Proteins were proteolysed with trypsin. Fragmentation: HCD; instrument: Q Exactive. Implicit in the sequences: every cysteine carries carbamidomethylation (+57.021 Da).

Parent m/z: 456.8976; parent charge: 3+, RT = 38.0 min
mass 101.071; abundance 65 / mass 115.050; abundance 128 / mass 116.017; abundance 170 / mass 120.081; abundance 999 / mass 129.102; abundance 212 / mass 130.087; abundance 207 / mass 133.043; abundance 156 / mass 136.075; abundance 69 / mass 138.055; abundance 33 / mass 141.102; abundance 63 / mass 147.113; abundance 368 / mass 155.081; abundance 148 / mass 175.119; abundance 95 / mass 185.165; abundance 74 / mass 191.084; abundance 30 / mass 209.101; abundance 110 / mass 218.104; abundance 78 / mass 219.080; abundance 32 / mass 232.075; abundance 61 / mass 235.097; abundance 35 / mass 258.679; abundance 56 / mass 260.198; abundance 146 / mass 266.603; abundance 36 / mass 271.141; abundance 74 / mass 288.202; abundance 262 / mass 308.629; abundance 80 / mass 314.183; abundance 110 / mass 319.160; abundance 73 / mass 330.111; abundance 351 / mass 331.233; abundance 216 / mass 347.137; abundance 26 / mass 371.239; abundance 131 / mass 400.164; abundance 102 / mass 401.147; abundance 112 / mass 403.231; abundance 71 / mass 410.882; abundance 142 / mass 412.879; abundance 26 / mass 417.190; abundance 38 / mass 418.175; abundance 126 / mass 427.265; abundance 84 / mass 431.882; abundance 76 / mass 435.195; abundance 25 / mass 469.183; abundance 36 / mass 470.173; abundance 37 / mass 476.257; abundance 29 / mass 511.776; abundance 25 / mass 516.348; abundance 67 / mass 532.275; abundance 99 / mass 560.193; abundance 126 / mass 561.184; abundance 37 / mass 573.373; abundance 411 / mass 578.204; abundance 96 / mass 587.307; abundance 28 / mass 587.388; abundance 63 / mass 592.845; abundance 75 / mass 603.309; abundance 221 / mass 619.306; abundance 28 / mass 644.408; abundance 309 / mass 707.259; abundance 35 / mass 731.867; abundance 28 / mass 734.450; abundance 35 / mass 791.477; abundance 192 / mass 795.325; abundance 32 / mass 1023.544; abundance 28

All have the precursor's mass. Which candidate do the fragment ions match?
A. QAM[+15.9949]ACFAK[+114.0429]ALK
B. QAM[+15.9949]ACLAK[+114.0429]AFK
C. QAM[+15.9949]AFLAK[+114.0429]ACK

A, sequence QAM[+15.9949]ACFAK[+114.0429]ALK. For the b and y ions, the match counts are 11 for A, 7 for B and 5 for C.

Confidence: confident
What each peak is: [(101.071, "a1"), (120.081, "immonium F"), (129.102, "y1-H2O"), (130.087, "y1-NH3"), (133.043, "immonium C(cam)"), (147.113, "y1"), (191.084, "int(AM[+15.9949]-CO)"), (219.080, "int(AM[+15.9949])"), (232.075, "int(AC)"), (260.198, "y2"), (314.183, "int(AK[+114.0429])"), (330.111, "b3-NH3"), (331.233, "y3"), (347.137, "b3"), (400.164, "b4-H2O"), (401.147, "b4-NH3"), (418.175, "b4"), (427.265, "int(K[+114.0429]AL)"), (476.257, "y7²⁺"), (511.776, "y8²⁺"), (560.193, "b5-H2O"), (561.184, "b5-NH3"), (573.373, "y4"), (578.204, "b5"), (644.408, "y5"), (707.259, "b6-H2O"), (791.477, "y6")]